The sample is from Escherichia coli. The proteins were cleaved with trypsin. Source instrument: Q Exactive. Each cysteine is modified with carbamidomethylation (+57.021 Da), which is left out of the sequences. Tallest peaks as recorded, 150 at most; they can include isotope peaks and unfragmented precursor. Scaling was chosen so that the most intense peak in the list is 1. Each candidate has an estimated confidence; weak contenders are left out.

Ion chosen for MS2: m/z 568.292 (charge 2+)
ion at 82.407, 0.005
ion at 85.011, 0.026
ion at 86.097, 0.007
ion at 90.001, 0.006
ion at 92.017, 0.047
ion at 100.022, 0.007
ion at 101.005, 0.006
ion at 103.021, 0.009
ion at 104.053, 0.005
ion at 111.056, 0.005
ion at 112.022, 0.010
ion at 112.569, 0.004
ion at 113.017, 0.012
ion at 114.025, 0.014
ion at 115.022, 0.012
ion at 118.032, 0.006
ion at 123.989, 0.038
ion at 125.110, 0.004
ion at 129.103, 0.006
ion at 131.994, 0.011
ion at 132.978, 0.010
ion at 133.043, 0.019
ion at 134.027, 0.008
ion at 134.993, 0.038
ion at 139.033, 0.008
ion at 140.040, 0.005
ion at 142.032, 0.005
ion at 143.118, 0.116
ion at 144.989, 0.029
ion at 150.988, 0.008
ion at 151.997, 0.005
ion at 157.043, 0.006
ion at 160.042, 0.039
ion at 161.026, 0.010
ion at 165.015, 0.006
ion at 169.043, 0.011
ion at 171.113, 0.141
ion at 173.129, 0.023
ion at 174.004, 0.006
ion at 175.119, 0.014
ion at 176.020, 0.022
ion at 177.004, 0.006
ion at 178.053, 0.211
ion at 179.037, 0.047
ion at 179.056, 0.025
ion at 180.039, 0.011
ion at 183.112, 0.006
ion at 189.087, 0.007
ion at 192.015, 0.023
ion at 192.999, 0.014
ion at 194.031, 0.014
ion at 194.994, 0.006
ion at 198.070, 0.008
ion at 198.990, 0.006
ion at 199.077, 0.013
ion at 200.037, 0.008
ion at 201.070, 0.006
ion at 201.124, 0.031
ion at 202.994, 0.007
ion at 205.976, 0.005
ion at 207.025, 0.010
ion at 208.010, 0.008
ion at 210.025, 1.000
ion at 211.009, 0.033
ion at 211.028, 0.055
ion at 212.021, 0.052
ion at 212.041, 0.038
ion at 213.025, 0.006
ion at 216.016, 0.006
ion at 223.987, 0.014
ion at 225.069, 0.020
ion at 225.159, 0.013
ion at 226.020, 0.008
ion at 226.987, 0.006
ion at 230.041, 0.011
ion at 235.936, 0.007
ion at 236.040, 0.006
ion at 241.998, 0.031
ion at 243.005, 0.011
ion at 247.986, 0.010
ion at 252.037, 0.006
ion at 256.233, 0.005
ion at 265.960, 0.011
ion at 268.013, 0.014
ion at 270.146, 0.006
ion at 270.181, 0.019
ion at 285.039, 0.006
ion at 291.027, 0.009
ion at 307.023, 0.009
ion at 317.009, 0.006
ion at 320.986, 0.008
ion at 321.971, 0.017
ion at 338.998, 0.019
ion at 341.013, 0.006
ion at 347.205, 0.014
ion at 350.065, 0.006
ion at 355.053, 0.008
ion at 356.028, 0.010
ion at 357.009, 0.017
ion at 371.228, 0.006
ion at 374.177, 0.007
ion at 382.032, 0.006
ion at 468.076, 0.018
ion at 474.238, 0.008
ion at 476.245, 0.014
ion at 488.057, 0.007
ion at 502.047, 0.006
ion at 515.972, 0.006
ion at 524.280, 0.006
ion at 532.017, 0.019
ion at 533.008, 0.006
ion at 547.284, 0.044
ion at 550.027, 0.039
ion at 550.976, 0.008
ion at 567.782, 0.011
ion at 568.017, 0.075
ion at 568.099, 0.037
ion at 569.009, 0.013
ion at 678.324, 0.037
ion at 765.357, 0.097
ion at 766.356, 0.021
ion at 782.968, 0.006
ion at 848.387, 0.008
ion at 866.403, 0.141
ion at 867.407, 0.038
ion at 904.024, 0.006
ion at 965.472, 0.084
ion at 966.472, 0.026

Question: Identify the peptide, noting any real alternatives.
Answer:
1. AVVTSMAETAR (confidence 0.99)

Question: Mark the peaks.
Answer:
| m/z | ion |
|---|---|
| 104.053 | imm(M) |
| 143.118 | a2 |
| 171.113 | b2 |
| 175.119 | y1 |
| 270.181 | b3 |
| 347.205 | y3 |
| 371.228 | b4 |
| 374.177 | y7-H2O++ |
| 474.238 | y9-H2O++ |
| 476.245 | y4 |
| 547.284 | y5 |
| 678.324 | y6 |
| 765.357 | y7 |
| 766.356 | y7 13C |
| 848.387 | y8-H2O |
| 866.403 | y8 |
| 867.407 | y8 13C |
| 965.472 | y9 |
| 966.472 | y9 13C |

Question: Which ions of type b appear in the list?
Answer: b2, b3 and b4.